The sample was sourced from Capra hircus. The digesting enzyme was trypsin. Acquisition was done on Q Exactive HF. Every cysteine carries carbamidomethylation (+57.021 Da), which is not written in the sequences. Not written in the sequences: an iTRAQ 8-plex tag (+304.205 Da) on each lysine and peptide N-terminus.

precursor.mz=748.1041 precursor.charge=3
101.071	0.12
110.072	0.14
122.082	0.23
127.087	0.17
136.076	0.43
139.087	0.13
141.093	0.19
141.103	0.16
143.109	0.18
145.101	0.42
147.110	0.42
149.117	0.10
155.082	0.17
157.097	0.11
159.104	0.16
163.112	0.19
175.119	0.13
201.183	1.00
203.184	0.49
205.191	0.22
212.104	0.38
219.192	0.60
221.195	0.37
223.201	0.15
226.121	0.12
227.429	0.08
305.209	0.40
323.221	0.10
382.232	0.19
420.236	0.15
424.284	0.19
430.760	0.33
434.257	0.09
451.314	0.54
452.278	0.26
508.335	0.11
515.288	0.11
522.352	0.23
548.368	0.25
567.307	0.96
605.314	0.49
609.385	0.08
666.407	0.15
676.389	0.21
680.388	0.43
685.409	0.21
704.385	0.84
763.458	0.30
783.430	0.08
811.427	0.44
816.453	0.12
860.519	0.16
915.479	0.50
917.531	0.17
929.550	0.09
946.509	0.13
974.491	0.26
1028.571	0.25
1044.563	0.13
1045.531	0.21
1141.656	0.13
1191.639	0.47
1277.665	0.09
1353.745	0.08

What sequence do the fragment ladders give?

A precursor at m/z 748.1041 with charge 3+ means a neutral mass of 2241.290 Da.

y series, C-terminal end first, starting from the mass of water plus a proton (19.018):
y1 451.314: +432.296 = K(+304.21)
y2 508.335: +57.021 = G
y3 609.385: +101.050 = T
y4 666.407: +57.022 = G
y5 763.458: +97.051 = P
y6 860.519: +97.061 = P
y7 917.531: +57.012 = G
Step from the last y ion to MH+: 1324.77 = an unresolved gap

Starting from a proton (1.007), the b series reads from the N-terminus:
b1 434.257: +433.250 = E with the terminal +304.21
b3 605.314: +171.057 = a mass that would fit G + N
b4 704.385: +99.071 = V
b6 915.479: +211.094 = a mass that would fit N + P
b7 1028.571: +113.092 = L/I
b8 1141.656: +113.085 = L/I

b 1141.656 plus y 917.531 differs from the neutral mass plus two protons by 184.12 = a mass that would fit A + L/I

Partial sequence: E[gap 171.057]V[gap 211.094]LL[gap 184.12]GPPGTGK. I and L are not distinguished.

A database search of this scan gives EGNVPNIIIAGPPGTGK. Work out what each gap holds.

- GN: calculated 171.064, observed 171.057
- PN: calculated 211.096, observed 211.094
- IA: calculated 184.121, observed 184.12
Calculated mass 2241.294 Da; observed 2241.290 Da.

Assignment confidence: 99%
Assignments: b4 (704.385); y1 (451.314); b6 (915.479); b3 (605.314); whole tag (305.209); y6^2 (430.760); y5 (763.458); b7 (1028.571); a4 (676.389); y5^2 (382.232); y7 (917.531); y6 (860.519); y4 (666.407); b8 (1141.656); y2 (508.335); b1 (434.257); b5-18 (783.430); y3 (609.385)